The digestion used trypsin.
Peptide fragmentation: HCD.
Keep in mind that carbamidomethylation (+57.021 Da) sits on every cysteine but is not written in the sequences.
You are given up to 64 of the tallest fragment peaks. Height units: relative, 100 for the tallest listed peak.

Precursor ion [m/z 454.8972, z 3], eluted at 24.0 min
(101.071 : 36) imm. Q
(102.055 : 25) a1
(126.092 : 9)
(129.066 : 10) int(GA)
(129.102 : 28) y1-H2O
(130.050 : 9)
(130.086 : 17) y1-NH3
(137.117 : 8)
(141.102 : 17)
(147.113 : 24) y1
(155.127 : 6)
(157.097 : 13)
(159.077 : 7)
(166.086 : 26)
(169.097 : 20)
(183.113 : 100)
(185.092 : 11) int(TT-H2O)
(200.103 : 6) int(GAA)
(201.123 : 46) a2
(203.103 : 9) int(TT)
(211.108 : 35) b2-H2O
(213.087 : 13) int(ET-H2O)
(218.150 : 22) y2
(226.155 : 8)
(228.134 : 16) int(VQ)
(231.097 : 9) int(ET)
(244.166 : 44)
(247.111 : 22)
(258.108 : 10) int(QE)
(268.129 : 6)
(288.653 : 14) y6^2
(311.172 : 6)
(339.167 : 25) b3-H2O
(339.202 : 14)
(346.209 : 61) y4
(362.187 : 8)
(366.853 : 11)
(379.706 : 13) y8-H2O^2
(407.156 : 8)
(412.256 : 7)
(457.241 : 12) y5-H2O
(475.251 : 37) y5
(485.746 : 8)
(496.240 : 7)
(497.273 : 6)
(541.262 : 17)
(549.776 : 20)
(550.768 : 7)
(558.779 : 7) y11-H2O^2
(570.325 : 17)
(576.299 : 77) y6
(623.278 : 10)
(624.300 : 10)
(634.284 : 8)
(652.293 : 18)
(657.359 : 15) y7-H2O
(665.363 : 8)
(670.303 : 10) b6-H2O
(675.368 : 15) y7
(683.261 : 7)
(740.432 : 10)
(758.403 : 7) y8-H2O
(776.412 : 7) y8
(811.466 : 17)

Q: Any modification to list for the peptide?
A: No reportable modification.

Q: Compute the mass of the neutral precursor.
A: 1361.670 Da, which is the difference m/z − 1.00728 multiplied by 3.

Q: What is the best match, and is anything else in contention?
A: EVQETTVTEGAAK
Estimated confidence: 99%
Other contenders: none

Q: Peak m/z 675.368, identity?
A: m/z 675.368 is labelled y7, which refers to the last 7 residues (VTEGAAK), charge 1+.

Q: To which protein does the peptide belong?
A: tRNA (guanine(26)-N(2))-dimethyltransferase (TRMT1, Q9NXH9), residues 51 to 63.